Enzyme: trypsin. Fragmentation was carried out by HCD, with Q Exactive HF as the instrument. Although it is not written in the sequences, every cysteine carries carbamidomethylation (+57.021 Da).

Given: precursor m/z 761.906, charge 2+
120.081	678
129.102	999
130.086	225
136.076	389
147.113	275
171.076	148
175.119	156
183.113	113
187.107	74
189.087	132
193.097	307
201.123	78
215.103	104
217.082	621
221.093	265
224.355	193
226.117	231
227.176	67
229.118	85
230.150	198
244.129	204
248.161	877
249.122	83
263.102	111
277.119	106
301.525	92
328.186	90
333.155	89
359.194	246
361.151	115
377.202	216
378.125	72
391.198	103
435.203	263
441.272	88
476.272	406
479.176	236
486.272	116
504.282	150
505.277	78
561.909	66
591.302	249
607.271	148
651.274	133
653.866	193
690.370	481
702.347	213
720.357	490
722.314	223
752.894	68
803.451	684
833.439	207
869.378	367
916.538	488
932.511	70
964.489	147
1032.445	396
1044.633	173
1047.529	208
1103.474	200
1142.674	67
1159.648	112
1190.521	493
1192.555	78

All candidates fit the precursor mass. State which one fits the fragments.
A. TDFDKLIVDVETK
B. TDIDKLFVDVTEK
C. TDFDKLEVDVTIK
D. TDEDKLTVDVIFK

TDFDKLIVDVETK, labeled A. Compare the matched b and y ions: 18 for A, 10 for B, 10 for C and 3 for D.

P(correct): 99%
Annotated peaks: F immonium = 120.081, y1-H2O = 129.102, y1-NH3 = 130.086, y1 = 147.113, int VD-CO = 187.107, a2 = 189.087, int VE-CO = 201.123, int VD = 215.103, b2 = 217.082, int LI = 227.176, int VE = 229.118, y2-H2O = 230.150, int DK = 244.129, y2 = 248.161, int DF = 263.102, int IVD = 328.186, y3-H2O = 359.194, y3 = 377.202, int FDK = 391.198, int LIVD = 441.272, y4 = 476.272, b4 = 479.176, int FDKL = 504.282, y5 = 591.302, b5 = 607.271, y11++ = 653.866, y6 = 690.370, b6-H2O = 702.347, b6 = 720.357, prec-H2O++ = 752.894, y7 = 803.451, b7 = 833.439, y8 = 916.538, b8 = 932.511, y9 = 1044.633, b9 = 1047.529, y10 = 1159.648
Probably mixed in: GYISAYFATDMER (2+, m/z 762.35): y1 = 175.119, b2 = 221.093, y3 = 435.203, y5 = 651.274, y6 = 722.314, y7 = 869.378, y8 = 1032.445, y10 = 1190.521